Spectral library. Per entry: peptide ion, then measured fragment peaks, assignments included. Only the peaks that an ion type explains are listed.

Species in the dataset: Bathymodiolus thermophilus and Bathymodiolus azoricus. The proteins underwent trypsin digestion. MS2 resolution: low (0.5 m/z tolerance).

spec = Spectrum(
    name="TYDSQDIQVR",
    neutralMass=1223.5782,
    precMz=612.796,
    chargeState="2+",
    peaks=[(175.14, 3, "y1"), (237.20, 34, "a2"), (265.17, 17, "b2"), (274.37, 11, "y2"), (380.23, 14, "b3"), (384.34, 2, "y3-H2O"), (402.37, 37, "y3"), (403.44, 5, "y3+i"), (449.28, 3, "b4-H2O"), (467.27, 5, "b4"), (515.33, 15, "y4"), (516.38, 3, "y4+i"), (577.32, 10, "b5-H2O"), (595.39, 20, "b5"), (596.22, 2, "b5+i"), (604.01, 53, "parent-H2O^2"), (630.43, 31, "y5"), (631.44, 4, "y5+i"), (692.40, 3, "b6-H2O"), (710.34, 10, "b6"), (711.45, 2, "b6+i"), (758.48, 12, "y6"), (759.57, 4, "y6+i"), (805.28, 10, "b7-H2O"), (823.42, 14, "b7"), (824.53, 3, "b7+i"), (845.51, 23, "y7"), (846.48, 9, "y7+i"), (942.54, 5, "y8-H2O"), (951.45, 5, "b8"), (960.51, 100, "y8"), (961.51, 34, "y8+i"), (1032.49, 2, "b9-H2O"), (1050.51, 11, "b9"), (1051.55, 5, "b9+i")]
)
Conf.: 99%

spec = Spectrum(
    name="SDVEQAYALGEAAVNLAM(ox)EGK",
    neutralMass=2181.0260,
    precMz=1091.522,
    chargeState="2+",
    peaks=[(480.25, 9, "y4"), (551.23, 12, "y5"), (630.34, 6, "b6"), (664.31, 9, "y6"), (775.34, 7, "b7-H2O"), (778.48, 45, "y7"), (779.43, 11, "y7+i"), (793.35, 5, "b7"), (846.50, 8, "b8-H2O"), (864.46, 13, "b8"), (865.55, 6, "b8+i"), (877.50, 28, "y8"), (878.57, 14, "y8+i"), (948.50, 35, "y9"), (959.51, 7, "b9-H2O"), (960.53, 8, "b9-NH3"), (977.49, 42, "b9"), (978.44, 23, "b9+i"), (1019.56, 31, "y10"), (1020.55, 13, "y10+i"), (1034.44, 11, "b10"), (1148.59, 16, "y11"), (1149.68, 9, "y11+i"), (1163.61, 19, "b11"), (1164.64, 10, "b11+i"), (1188.65, 5, "y12-NH3"), (1205.63, 100, "y12"), (1206.62, 48, "y12+i"), (1216.63, 6, "b12-H2O"), (1234.61, 14, "b12"), (1235.58, 8, "b12+i"), (1305.62, 18, "b13"), (1306.60, 12, "b13+i"), (1318.63, 33, "y13"), (1319.65, 22, "y13+i"), (1389.69, 27, "y14"), (1390.78, 19, "y14+i"), (1404.67, 27, "b14"), (1405.71, 16, "b14+i"), (1552.91, 12, "y15"), (1553.85, 9, "y15+i"), (1623.84, 6, "y16"), (1631.85, 7, "b16"), (1632.84, 8, "b16+i"), (1702.92, 10, "b17"), (1704.00, 8, "b17+i"), (1978.99, 6, "b19")]
)
Conf.: 99%

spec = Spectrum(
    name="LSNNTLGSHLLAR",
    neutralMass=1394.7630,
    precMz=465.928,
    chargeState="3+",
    peaks=[(173.13, 5, "a2"), (201.14, 8, "b2"), (377.43, 10, "y7^2"), (433.99, 11, "y8^2"), (472.35, 2, "y4"), (484.46, 13, "y9^2"), (541.52, 12, "y10^2"), (598.55, 100, "y11^2"), (642.07, 70, "y12^2")]
)
Conf.: 99%